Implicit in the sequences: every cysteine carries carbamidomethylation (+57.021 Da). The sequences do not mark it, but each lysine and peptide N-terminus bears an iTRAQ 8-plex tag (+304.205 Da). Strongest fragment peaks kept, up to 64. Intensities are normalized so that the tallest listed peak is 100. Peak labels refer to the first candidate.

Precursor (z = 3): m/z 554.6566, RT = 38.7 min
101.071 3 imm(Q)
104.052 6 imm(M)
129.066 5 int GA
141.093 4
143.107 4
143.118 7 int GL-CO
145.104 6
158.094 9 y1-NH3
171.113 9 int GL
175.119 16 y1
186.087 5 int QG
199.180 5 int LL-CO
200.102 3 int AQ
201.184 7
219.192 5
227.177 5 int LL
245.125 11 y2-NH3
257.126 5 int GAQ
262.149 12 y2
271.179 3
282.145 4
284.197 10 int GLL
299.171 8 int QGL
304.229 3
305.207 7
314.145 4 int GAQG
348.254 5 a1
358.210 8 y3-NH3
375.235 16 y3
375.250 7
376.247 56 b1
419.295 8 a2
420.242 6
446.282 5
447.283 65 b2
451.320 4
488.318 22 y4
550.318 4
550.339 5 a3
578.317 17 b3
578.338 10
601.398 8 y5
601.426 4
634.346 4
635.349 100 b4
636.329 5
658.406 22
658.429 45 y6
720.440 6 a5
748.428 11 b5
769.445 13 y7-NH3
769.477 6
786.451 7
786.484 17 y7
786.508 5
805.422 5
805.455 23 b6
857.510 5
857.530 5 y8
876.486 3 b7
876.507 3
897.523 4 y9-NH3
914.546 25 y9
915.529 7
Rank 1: AAMGLGAQGLLLSR
Conf.: confident
Also possible: none found
Molecular formula: C65[13C]7H128N21[15N]O20S
Calculated mass: 1660.9601 Da
Share of listed intensity explained: 79%
Source protein: 2-hydroxyacyl-CoA lyase 2 (ILVBL, A0ABI7ZVR3)
Protein positions: 639-652
Stretches of unproven order: none

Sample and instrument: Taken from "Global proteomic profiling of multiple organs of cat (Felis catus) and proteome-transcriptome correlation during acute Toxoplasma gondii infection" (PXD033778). The sample was taken from Felis catus. Experimental condition: time: 7 days post-infection. Protein cleavage by trypsin. Data acquired on TripleTOF 5600.